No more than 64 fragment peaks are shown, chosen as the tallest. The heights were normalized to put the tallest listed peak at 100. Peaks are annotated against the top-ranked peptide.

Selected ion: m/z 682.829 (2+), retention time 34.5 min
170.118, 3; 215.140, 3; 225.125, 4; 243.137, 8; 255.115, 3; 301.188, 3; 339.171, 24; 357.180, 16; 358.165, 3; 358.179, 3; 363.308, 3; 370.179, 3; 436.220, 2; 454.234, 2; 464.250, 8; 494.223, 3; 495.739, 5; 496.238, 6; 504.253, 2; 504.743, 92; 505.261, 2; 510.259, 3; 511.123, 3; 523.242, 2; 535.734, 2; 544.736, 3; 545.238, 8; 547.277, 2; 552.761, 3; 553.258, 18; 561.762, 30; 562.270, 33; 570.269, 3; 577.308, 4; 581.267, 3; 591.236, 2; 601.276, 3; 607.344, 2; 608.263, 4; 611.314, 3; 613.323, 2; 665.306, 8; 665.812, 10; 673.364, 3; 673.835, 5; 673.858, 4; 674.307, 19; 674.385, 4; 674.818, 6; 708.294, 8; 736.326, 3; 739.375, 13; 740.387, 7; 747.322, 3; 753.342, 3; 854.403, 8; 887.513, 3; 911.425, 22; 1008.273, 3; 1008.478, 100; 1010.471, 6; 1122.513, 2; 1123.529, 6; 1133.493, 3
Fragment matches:
301.188: y3 +GPK
464.250: y4 +Y
611.314: y5 +F
739.375: y7 +GA
854.403: y8 +D
911.425: y9 +G
1008.478: y10 +P
504.743: y10^2
1122.513: y11 +N
561.762: y11^2
243.137: b2 +EL
357.180: b3 +N
454.234: b4 +P
495.739: y10-H2O^2
496.238: y10-NH3^2
552.761: y11-H2O^2
553.258: y11-NH3^2
225.125: b2-H2O
339.171: b3-H2O
436.220: b4-H2O
494.223: b5-NH3
608.263: b6-H2O
736.326: b8-H2O
215.140: a2
673.835: precursor-H2O^2
674.307: precursor-NH3^2
545.238: internal PGDGAF
Peptide call: ELNPGDGAFYGPK
Estimated confidence: very strong
PTMs: none | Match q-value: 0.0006 | Species: Bos taurus

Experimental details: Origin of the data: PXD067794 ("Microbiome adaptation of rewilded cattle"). Taxon: Bos taurus. Sample details: material: feces; setting: rewilded free-ranging herd, forest and coastal foraging; extract: microbial cell protein, in-gel tryptic digest. Digestion enzyme: trypsin. Acquisition instrument: timsTOF Pro.